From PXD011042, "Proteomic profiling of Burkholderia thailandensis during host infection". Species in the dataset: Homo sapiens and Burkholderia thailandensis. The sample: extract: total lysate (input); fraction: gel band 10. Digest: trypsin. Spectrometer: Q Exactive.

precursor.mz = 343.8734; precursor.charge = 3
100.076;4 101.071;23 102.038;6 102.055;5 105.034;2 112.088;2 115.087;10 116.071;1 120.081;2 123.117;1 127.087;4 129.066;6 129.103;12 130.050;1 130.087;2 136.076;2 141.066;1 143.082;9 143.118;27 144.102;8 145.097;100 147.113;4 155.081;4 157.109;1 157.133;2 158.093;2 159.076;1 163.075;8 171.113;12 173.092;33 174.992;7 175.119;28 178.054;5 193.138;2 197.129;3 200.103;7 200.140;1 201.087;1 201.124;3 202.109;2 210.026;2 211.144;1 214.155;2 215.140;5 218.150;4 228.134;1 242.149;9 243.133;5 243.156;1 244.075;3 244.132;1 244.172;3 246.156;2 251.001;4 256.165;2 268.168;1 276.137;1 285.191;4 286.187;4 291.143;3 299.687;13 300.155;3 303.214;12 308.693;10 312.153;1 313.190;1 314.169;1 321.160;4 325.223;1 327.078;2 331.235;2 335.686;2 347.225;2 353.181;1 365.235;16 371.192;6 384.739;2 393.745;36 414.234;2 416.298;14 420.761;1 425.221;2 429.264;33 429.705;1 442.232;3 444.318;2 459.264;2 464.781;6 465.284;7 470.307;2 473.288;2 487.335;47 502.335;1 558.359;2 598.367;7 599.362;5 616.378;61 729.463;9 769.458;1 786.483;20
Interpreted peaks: 101.071 internal-AG-CO; 102.055 E immonium; 112.088 R-NH3 immonium; 115.087 internal-AA-CO; 129.066 internal-AG; 143.082 internal-AA; 143.118 internal-GL-CO; 145.097 a2; 155.081 b2-H2O; 157.109 y1-H2O; 158.093 y1-NH3; 171.113 internal-GL; 173.092 b2; 175.119 y1; 200.103 internal-AAG; 200.140 y3-NH3^2+; 201.087 internal-EA; 215.140 internal-LE-CO; 242.149 internal-AGL; 243.133 internal-LE; 244.132 b3; 244.172 y4^2+; 286.187 y2-NH3; 299.687 y5-H2O^2+; 300.155 internal-GLE; 303.214 y2; 308.693 y5^2+; 314.169 internal-LEA; 365.235 y6^2+; 371.192 internal-AGLE; 384.739 y7-H2O^2+; 393.745 y7^2+; 414.234 b5; 416.298 y3; 429.264 y8^2+; 464.781 y9^2+; 465.284 y9^2+ M+1; 470.307 y4-NH3; 487.335 y4; 598.367 y5-H2O; 616.378 y5; 729.463 y6; 769.458 y7-NH3; 786.483 y7
Leading candidate: TAAGLEAIKR, probability 99%
PTMs: none
Formula: C44H80N14O14
Bond coverage: 9 of 9
Precursor neutral mass: 1028.598 Da
Order not shown by the fragments: none